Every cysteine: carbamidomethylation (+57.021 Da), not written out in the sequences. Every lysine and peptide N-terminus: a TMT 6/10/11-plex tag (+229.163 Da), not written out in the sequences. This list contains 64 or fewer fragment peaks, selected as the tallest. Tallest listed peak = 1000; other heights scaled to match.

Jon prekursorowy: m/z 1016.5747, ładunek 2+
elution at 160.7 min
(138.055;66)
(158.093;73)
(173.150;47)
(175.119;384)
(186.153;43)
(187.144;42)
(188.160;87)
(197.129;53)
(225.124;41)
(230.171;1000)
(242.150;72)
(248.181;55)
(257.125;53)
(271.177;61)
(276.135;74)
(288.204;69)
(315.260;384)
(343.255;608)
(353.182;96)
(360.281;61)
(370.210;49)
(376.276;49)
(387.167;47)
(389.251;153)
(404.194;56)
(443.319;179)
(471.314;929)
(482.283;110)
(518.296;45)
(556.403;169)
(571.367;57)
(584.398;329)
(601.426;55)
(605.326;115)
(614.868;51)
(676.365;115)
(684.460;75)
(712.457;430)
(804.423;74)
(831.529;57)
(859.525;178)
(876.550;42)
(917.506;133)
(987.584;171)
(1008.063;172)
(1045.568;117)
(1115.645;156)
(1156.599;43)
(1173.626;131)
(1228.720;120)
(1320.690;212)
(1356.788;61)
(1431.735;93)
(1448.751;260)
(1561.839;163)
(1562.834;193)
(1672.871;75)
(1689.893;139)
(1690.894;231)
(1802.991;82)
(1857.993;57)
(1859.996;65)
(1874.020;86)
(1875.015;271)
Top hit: LQIQFQQLQASETLR [very strong, 99%]
Mods: only the fixed ones
Elemental formula: C87[13C]4H151N24[15N]O27
Theoretical neutral mass: 2031.1316 Da
Error: +1.6 ppm
From protein: A-kinase anchor protein 9 (AKAP9, Q99996)
Residues: 238-252
Taxon: Homo sapiens
Observed mass: 2031.135 Da
Residues the ladder does not order: none
Matched peaks:
mz,ion
158.093,y1-NH3+
175.119,y1+
230.171,whole tag
242.150,int(QI)
257.125,int(QQ)
271.177,y2-NH3+
276.135,int(QF)
288.204,y2+
315.260,a1+
343.255,b1+
370.210,int(QIQ)
389.251,y3+
404.194,int(QFQ)
443.319,a2+
471.314,b2+
518.296,y4+
556.403,a3+
584.398,b3+
605.326,y5+
676.365,y6+
684.460,a4+
712.457,b4+
804.423,y7+
831.529,a5+
859.525,b5+
917.506,y8+
987.584,b6+
1008.063,prec-NH3++
1045.568,y9+
1115.645,b7+
1156.599,y10-NH3+
1173.626,y10+
1228.720,b8+
1320.690,y11+
1356.788,b9+
1431.735,y12-NH3+
1448.751,y12+
1561.839,y13+
1562.834,y13+ M+1
1672.871,y14-NH3+
1689.893,y14+
1690.894,y14+ M+1

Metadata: Sampled organism(s): Homo sapiens. The sample: material: lung tissue; clinical group: never-smoker lung adenocarcinoma without EGFR or ALK alteration; extract: tryptic peptides, high-pH reversed-phase fraction, global proteome; fraction: 13. Proteolysis: trypsin. Fragmentation: HCD; instrument: Q Exactive.